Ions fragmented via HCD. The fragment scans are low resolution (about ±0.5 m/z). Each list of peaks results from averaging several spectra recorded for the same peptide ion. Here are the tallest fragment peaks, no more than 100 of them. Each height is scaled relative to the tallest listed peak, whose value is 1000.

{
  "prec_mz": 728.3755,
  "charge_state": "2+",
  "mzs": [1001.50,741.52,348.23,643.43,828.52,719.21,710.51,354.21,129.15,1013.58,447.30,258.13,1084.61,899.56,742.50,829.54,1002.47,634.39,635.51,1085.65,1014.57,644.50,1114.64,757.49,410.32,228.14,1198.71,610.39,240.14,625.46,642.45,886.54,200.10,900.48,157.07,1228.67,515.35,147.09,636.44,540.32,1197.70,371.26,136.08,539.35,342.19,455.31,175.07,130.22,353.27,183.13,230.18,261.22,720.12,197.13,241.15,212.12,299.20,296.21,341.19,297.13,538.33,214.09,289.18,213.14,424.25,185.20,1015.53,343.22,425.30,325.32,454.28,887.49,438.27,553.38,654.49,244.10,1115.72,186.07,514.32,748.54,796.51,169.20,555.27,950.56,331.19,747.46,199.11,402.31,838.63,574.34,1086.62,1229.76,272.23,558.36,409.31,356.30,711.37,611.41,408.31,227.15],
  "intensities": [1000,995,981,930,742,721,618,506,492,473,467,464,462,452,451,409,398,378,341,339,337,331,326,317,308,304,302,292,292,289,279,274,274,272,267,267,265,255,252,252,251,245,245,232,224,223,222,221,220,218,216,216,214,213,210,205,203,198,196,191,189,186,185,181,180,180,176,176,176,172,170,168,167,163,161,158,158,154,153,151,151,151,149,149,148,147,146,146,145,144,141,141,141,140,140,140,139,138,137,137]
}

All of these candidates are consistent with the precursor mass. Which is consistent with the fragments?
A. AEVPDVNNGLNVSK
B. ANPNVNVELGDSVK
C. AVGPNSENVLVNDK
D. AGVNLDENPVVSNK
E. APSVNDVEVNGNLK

Option D. How many b and y ions match? 3 for A, 6 for B, 5 for C, 14 for D and 3 for E.

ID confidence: 99%
Fragment assignments: 129.15 is b2, 147.09 is y1, 200.10 is a3, 228.14 is b3, 261.22 is y2, 331.19 is y3-NH3, 342.19 is b4, 348.23 is y3, 438.27 is b5-NH3, 447.30 is y4, 455.31 is b5, 553.38 is b6-NH3, 625.46 is y6-H2O, 643.43 is y6, 644.50 is y6 isotope, 719.21 is precursor-H2O++, 757.49 is y7, 886.54 is y8, 887.49 is y8 isotope, 1001.50 is y9, 1002.47 is y9 isotope, 1114.64 is y10, 1115.72 is y10 isotope, 1228.67 is y11, 1229.76 is y11 isotope